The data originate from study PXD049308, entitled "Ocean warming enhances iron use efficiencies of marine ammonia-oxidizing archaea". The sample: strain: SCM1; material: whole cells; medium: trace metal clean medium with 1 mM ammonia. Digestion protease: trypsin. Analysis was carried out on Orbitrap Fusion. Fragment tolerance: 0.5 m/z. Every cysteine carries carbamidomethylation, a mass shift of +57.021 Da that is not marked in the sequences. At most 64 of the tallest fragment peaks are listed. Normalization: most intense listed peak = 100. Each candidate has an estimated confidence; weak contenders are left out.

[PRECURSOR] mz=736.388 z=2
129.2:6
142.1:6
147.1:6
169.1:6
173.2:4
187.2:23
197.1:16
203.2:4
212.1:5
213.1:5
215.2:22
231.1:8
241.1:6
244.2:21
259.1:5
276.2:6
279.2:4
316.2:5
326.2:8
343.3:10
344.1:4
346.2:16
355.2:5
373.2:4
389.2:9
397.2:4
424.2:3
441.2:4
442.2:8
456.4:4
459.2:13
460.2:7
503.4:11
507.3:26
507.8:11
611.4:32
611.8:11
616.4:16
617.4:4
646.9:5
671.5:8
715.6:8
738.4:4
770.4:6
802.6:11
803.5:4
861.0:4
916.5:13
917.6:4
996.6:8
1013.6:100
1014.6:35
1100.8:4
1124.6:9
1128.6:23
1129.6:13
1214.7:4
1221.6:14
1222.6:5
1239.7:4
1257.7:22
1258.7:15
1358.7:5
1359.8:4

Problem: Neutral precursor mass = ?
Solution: Subtract 1.00728 from the m/z and multiply the result by 2: 1470.761 Da.

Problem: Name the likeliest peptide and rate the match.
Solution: LTEDPNSVLNLEK
Confidence in the match: almost certain
Close rivals: -

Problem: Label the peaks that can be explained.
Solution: y1-H2O = 129.2, y1 = 147.1, a2 = 187.2, b2-H2O = 197.1, b2 = 215.2, y2-NH3 = 259.1, y2 = 276.2, a3 = 316.2, b3-H2O = 326.2, y3 = 389.2, b4-H2O = 441.2, b4-NH3 = 442.2, b4 = 459.2, y4 = 503.4, y9²⁺ = 507.3, y5 = 616.4, y5+i = 617.4, y6 = 715.6, y7 = 802.6, y7+i = 803.5, y8 = 916.5, y8+i = 917.6, y9-NH3 = 996.6, y9 = 1013.6, y9+i = 1014.6, y10 = 1128.6, y10+i = 1129.6, y11-H2O = 1239.7, y11 = 1257.7, y11+i = 1258.7, y12 = 1358.7, y12+i = 1359.8